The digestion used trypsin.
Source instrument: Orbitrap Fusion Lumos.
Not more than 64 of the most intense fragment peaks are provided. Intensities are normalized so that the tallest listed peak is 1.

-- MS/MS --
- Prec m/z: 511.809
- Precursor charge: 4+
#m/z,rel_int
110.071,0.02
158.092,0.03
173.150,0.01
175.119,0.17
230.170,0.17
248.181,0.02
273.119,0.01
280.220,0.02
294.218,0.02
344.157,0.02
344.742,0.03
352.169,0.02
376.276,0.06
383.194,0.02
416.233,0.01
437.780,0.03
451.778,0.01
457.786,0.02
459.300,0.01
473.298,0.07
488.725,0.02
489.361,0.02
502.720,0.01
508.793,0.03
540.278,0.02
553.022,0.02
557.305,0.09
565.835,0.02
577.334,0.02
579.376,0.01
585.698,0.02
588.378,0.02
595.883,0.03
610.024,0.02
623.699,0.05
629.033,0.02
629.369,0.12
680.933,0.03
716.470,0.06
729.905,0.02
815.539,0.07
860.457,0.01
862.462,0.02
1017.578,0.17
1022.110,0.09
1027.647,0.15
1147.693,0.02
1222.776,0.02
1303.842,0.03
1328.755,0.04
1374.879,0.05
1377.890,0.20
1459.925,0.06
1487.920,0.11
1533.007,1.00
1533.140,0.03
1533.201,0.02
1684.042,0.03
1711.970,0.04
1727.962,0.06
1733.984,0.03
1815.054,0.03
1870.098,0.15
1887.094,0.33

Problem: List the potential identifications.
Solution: (+229.16)-K(+229.16)EWDLK(+229.16)PVADR (99%)

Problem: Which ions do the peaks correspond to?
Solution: 158.09 -> y1-NH3; 175.12 -> y1; 230.17 -> tag ion; 273.12 -> y2-NH3; 294.22 -> b1++; 344.16 -> y3-NH3; 383.19 -> internal PVAD; 451.78 -> b3++; 457.79 -> y6++; 540.28 -> y5-NH3; 557.31 -> y5; 565.84 -> b5++; 585.70 -> b9+++; 716.47 -> b2; 1017.58 -> b4; 1027.65 -> y7; 1328.76 -> y9; 1459.93 -> a6; 1487.92 -> b6; 1684.04 -> b8; 1870.10 -> b10

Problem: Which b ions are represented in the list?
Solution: b1, b2, b3, b4, b5, b6, b8, b9 and b10.

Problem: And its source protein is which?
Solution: Multifunctional fusion protein (ALDH4A1, A0A8C0N6F0), residues 115 to 125 (other genes whose proteins hold it: 1).